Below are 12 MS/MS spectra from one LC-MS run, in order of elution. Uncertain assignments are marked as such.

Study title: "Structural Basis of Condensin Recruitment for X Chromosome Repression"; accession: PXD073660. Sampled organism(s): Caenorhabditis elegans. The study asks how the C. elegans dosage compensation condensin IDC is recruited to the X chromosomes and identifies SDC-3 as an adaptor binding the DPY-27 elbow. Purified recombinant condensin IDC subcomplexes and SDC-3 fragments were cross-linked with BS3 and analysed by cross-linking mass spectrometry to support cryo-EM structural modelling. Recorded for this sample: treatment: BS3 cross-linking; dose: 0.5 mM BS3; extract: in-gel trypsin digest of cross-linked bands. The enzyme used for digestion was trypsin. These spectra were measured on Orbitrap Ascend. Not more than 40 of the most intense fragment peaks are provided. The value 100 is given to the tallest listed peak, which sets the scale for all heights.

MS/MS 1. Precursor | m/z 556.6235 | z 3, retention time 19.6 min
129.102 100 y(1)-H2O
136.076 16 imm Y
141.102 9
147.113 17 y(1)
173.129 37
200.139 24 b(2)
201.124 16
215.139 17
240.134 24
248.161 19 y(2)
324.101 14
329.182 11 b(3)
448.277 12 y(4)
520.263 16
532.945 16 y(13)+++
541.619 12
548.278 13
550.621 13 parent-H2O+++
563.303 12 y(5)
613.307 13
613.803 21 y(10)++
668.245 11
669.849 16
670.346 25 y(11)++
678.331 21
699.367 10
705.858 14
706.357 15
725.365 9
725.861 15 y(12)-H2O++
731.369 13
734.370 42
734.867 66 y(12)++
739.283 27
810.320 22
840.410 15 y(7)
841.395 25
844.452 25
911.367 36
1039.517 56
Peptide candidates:
#1 AKEIAEK[+58.0055]YNDTVTK 70%

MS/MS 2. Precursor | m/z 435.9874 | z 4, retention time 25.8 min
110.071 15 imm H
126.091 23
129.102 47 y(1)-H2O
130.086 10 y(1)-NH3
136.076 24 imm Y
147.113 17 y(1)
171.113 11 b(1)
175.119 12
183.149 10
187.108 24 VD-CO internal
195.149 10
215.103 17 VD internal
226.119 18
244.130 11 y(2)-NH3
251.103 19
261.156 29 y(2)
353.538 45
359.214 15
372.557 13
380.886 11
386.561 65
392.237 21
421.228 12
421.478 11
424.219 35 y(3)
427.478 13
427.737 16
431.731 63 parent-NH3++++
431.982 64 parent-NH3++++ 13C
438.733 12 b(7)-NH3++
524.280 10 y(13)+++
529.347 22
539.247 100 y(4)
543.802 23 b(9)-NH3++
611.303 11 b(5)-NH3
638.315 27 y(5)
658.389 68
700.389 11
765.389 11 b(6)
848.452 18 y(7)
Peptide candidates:
#1 [+42.0106]-KLSQEHKPLVDYNK 85%

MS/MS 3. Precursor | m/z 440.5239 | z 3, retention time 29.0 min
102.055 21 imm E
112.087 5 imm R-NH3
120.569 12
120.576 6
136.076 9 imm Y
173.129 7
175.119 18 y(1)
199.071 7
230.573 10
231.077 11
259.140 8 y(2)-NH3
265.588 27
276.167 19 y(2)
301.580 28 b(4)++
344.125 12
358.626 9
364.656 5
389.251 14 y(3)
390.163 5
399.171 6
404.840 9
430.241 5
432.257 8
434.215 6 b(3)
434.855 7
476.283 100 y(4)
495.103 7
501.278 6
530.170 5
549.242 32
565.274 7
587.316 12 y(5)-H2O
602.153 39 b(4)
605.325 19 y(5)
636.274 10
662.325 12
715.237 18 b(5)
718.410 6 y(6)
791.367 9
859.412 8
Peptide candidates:
#1 YRNDLESLTR with an iron(III) ion in place of three protons (+52.911 Da); the site is not settled 90%

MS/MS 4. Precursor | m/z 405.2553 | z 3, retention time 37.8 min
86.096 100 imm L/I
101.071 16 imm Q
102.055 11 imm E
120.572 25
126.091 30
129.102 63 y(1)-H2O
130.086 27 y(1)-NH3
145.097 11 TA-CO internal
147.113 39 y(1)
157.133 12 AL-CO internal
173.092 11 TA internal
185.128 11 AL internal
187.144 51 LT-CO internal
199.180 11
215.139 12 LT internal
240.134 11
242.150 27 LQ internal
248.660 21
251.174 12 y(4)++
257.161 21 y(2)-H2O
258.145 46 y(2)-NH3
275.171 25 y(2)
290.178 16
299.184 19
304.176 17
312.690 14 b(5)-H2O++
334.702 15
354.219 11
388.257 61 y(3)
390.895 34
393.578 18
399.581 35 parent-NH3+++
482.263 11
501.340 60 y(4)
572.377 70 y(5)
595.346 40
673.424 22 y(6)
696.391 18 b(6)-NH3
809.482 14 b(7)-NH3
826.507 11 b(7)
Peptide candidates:
#1 [+42.0106]-KKELTALLQK 50%
#2 K[+42.0106]KELTALLQK 20%
#3 KK[+42.0106]ELTALLQK 20%
These differ only in where the modification sits.

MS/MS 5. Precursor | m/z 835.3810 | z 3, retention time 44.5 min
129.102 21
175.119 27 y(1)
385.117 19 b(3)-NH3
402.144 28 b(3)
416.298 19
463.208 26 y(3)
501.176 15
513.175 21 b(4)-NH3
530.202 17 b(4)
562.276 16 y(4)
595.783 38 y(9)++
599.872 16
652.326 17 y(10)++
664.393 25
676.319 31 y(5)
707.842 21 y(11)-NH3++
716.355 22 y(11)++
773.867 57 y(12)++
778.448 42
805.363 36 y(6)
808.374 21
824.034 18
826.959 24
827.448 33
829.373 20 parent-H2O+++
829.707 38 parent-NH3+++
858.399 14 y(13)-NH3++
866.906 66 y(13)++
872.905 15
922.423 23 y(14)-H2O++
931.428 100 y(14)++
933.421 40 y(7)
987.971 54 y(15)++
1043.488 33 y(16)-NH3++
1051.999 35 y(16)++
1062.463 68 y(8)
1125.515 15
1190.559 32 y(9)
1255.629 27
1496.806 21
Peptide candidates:
#1 [+27.9949]-QNMQLEWDQLKEQENVC[+57.0215]QR 55%

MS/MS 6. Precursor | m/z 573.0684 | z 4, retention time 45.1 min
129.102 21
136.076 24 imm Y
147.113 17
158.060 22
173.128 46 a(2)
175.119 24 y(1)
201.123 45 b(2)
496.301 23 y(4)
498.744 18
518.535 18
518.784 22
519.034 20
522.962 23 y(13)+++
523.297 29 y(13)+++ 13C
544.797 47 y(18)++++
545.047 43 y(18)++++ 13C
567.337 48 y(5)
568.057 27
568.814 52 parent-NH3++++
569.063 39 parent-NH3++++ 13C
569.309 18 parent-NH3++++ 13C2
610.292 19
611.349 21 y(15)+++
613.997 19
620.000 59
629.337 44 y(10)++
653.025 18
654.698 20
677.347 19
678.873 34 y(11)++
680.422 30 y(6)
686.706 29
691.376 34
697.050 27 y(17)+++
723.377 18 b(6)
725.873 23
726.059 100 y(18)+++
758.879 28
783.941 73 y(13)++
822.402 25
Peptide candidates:
#1 LSQEHKPLVDYNK[+57.0215]LAHALR 50%
#2 LSQEHKPLVD[+57.0215]YNKLAHALR 20%
These differ only in where the modification sits.

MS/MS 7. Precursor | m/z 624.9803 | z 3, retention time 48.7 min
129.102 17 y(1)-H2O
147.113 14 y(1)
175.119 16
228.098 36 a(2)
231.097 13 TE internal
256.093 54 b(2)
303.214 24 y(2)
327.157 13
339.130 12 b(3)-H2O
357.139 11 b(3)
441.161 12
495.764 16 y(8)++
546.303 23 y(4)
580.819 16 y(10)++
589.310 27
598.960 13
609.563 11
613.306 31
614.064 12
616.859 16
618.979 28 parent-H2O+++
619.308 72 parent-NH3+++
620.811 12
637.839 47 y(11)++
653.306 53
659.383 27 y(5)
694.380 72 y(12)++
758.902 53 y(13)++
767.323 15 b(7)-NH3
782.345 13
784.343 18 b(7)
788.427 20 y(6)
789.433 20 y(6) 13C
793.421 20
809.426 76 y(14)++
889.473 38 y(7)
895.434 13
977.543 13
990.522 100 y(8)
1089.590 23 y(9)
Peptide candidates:
#1 [+26.0157]-DNTELNAVTTELQDRK 80%

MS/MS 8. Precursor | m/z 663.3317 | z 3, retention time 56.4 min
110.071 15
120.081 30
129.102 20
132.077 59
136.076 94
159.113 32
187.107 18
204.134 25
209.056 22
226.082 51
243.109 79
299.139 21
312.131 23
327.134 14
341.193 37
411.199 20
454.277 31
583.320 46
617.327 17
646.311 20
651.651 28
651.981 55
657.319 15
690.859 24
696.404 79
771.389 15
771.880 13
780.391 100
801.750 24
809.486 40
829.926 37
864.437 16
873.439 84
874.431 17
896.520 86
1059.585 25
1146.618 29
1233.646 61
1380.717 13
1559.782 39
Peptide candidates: unassigned

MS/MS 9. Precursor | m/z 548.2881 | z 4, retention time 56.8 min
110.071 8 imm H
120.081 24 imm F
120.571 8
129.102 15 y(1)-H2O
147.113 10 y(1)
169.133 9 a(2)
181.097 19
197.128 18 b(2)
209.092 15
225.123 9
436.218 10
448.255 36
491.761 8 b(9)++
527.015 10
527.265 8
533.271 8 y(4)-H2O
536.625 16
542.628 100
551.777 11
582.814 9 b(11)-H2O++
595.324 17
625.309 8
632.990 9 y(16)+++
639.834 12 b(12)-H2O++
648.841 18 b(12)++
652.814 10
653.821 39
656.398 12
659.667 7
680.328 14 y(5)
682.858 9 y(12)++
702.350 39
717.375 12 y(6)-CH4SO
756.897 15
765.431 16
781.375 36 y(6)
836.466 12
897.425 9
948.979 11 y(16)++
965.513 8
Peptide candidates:
#1 IT[-18.0106]PFTFHGVISNITEM[+15.9949]KEK 35%

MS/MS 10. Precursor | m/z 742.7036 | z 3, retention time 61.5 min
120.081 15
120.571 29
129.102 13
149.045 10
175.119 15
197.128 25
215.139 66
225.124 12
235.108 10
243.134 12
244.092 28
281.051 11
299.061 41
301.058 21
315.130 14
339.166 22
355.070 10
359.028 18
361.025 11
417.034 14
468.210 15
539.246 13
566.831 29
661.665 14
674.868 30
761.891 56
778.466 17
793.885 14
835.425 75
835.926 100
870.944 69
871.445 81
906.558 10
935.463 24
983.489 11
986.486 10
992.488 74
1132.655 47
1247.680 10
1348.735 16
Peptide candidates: unassigned

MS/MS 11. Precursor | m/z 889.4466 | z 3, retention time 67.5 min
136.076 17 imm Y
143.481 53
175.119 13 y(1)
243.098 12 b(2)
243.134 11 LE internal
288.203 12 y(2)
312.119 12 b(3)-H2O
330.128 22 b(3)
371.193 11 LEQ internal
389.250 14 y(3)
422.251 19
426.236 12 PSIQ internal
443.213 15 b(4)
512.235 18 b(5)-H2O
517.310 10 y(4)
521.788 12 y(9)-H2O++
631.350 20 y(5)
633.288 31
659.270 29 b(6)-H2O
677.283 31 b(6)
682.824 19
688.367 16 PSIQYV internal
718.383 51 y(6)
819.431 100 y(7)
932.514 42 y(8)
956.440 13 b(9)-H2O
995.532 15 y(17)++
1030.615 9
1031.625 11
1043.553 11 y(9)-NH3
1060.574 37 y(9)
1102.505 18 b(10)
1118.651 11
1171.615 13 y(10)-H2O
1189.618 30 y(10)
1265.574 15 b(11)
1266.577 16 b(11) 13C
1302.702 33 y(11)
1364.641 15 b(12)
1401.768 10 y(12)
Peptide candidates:
#1 [+26.0157]-TDSLSM[+15.9949]PSIQYVLEQLTSNQTLR 70%

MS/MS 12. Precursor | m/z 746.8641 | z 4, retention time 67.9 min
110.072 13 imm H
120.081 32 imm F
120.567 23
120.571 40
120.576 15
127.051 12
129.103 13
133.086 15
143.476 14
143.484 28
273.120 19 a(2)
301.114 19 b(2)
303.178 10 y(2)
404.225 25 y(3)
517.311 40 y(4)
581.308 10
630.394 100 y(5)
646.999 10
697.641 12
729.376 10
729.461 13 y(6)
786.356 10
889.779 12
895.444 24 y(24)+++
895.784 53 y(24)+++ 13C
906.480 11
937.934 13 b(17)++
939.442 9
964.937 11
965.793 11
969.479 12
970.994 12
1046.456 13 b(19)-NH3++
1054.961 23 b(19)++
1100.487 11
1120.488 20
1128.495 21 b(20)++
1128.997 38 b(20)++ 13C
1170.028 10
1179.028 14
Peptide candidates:
#1 [+57.0215]-NESGEDHSVDVELVHAVSM[+15.9949]FVILTQR 30%
#2 NE[+57.0215]SGEDHSVDVELVHAVSM[+15.9949]FVILTQR 5%
These differ only in where the modification sits.